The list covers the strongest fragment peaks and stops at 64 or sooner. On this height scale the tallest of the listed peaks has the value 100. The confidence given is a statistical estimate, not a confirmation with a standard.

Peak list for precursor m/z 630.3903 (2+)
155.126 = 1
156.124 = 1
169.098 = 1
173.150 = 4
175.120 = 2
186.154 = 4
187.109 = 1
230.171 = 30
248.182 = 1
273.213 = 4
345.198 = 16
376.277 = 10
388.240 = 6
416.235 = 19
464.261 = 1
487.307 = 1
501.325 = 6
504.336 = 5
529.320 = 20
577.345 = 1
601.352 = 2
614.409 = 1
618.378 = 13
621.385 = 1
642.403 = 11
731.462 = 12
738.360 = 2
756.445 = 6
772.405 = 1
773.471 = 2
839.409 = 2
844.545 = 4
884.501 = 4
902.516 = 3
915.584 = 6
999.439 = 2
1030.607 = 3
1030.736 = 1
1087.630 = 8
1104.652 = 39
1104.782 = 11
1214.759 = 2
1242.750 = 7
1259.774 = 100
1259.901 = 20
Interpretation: [TMT6plex]-DAIINQK[TMT6plex] - 0.99
Modifications: a TMT 6/10/11-plex tag on the N-terminus and a TMT 6/10/11-plex tag on K7
Formula: C50[13C]8H100N12[15N]2O16
Cleavages seen: 6 of 6
Protein: ATP synthase subunit alpha (atpA, Q0K5M5)
Observed mass: 1258.766 Da
Termini: one end was not made by the enzyme
Residues whose order the peaks leave open: none
Labelled peaks: 376.277 = y(1); 504.336 = y(2); 618.378 = y(3); 731.462 = y(4); 844.545 = y(5); 915.584 = y(6); 345.198 = b(1); 416.235 = b(2); 529.320 = b(3); 642.403 = b(4); 756.445 = b(5); 884.501 = b(6); 487.307 = y(2)-NH3; 601.352 = y(3)-NH3; 388.240 = a(2); 501.325 = a(3); 614.409 = a(4); 621.385 = parent-H2O 2+; 1259.774 = parent; 230.171 = tag ion

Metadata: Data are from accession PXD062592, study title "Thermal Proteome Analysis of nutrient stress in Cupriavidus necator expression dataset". Sampled organism(s): Cupriavidus necator H16. Experimental condition: strain: H16; material: cells. Protease: trypsin. Measurements were performed with Q Exactive as the instrument. Note that fragments of known charge are reported as if singly charged.